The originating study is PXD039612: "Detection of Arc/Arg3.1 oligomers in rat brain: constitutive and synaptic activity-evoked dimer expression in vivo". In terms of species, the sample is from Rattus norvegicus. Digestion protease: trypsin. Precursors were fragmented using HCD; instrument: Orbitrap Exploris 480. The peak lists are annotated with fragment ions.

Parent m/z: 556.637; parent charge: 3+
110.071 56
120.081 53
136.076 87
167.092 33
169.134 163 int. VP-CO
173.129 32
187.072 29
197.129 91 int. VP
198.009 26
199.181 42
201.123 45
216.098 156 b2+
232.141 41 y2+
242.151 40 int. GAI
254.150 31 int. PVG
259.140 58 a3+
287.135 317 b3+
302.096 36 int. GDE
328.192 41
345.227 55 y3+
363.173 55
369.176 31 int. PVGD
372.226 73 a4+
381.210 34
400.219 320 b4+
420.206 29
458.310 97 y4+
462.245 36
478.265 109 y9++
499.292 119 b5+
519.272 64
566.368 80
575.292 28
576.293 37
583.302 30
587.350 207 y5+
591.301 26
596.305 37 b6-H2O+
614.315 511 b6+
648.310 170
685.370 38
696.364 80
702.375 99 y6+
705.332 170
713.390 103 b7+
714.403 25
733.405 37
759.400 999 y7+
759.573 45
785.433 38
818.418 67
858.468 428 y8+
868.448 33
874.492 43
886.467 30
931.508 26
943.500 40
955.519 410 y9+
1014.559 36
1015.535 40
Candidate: (cam)-TGAIVDVPVGDELLGR
Reliability: 70%
Neutral mass: 1666.889 Da